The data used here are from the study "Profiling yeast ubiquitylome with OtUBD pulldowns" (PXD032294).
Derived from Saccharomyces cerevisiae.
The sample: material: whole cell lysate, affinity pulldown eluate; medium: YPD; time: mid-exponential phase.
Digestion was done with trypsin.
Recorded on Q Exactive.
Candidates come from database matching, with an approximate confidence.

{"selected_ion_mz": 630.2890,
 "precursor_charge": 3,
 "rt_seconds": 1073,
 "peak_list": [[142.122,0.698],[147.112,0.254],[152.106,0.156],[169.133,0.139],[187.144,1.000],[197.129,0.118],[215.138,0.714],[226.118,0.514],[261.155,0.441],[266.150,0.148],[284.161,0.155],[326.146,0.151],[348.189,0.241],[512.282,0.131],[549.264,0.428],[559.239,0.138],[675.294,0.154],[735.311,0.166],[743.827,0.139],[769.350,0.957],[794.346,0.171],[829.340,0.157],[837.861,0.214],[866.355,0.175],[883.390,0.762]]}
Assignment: LTSTHQSNHNGYSNSNK
Assignment confidence: confident, 99%
PTMs: none
Chemical formula: C76H117N27O30
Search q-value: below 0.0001
Source protein: Protein LDB19 (LDB19, Q12502)
Location: 6-22
Measured neutral mass: 1887.845 Da
Assigned peaks:
147.112,y1
187.144,a2
197.129,b2-H2O
215.138,b2
261.155,y2
284.161,b3-H2O
326.146,int STH
348.189,y3
549.264,y5
559.239,y10-NH3++
675.294,y12++
735.311,y13-NH3++
743.827,y13++
769.350,y7
794.346,y14++
829.340,y15-NH3++
837.861,y15++
866.355,y8-NH3
883.390,y8